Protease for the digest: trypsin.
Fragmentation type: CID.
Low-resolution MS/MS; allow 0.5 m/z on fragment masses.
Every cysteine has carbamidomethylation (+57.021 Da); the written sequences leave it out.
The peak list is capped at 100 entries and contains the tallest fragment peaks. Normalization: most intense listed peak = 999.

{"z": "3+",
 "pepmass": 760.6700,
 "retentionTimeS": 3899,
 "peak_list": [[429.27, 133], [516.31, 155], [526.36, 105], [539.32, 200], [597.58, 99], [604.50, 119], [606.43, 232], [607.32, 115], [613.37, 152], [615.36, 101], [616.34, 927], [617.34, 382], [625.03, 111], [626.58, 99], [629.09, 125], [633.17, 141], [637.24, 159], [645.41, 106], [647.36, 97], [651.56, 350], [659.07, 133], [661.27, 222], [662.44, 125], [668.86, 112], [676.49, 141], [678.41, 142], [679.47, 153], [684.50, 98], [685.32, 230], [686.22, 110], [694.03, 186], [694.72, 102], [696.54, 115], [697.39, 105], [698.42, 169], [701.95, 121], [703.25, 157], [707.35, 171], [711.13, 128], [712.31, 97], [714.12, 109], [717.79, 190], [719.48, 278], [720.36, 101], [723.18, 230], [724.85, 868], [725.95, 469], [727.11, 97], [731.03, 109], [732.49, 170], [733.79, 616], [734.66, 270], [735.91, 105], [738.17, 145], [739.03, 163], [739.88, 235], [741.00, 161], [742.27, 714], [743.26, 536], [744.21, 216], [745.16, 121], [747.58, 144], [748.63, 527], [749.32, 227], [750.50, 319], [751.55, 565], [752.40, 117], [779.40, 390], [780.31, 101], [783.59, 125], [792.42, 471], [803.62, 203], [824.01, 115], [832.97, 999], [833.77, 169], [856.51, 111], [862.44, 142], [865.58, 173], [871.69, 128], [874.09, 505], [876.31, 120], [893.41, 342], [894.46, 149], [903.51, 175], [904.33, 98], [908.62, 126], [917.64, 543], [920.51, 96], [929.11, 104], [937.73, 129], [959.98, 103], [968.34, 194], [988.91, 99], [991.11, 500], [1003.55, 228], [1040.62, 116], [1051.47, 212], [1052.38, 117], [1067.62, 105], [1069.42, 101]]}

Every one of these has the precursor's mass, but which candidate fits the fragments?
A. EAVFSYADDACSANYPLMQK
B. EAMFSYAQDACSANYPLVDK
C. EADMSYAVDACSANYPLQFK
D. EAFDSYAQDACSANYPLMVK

Choose A, EAVFSYADDACSANYPLMQK. Totals of matched b and y ions: 13 for A, 4 for B, 7 for C and 5 for D.

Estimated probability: 0.99
Interpreted peaks: 616.34 y5 | 779.40 y6 | 893.41 y7 | 1051.47 y9 | 792.42 y14++ | 874.09 y15++ | 917.64 y16++ | 991.11 y17++ | 1040.62 y18++ | 1069.42 b10 | 615.36 b11++ | 751.55 b14++ | 832.97 b15++ | 1003.55 b18++ | 742.27 b14-H2O++ | 606.43 y10++ or b11-H2O++ | 617.34 y5 13C | 780.31 y6 13C | 894.46 y7 13C | 1052.38 y9 13C